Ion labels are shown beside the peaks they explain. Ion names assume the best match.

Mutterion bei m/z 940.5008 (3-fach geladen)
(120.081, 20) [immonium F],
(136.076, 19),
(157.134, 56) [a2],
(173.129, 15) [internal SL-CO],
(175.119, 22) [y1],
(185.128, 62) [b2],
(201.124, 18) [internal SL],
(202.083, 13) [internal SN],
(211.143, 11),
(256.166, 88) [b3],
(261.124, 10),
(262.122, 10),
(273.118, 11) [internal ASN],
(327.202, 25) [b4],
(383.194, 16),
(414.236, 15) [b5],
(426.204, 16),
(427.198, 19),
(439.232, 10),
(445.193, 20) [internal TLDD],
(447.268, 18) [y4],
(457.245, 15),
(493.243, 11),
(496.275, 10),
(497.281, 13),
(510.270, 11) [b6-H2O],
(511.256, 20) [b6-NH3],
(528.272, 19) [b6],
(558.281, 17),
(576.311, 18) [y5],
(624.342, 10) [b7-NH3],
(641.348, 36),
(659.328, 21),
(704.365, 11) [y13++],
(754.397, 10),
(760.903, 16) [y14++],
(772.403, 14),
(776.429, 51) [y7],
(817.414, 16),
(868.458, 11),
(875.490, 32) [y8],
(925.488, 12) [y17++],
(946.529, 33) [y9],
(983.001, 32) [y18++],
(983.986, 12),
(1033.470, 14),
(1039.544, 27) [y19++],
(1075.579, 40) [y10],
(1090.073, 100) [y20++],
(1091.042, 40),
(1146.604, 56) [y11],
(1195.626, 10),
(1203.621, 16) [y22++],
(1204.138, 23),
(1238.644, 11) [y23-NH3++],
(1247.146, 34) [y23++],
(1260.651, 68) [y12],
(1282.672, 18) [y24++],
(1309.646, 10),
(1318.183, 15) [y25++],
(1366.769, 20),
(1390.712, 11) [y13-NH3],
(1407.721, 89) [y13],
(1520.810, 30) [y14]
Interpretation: ALAASNITLDDTLIFNAEAVSLESGKR (very high, 99%)
Mass error: +3.3 ppm
Intensity explained: 74%
Bonds covered: 20 of 26
Protein's organism: Cellulophaga lytica

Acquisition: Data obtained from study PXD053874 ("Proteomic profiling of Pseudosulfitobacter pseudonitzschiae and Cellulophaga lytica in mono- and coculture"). Species listed for the study: Cellulophaga lytica and Pseudosulfitobacter pseudonitzschiae. The study examines how coculture on agar affects the proteomes of the marine bacteria Pseudosulfitobacter pseudonitzschiae SW and Cellulophaga lytica PlyA2, which interact through microbial hitchhiking. Monocultures of each strain and cocultures were grown on rich marine agar, with four biological replicate plates per condition, and analysed by label-free shotgun proteomics. The proteins underwent trypsin digestion. Spectra were acquired by HCD fragmentation; the instrument was Orbitrap Exploris 480.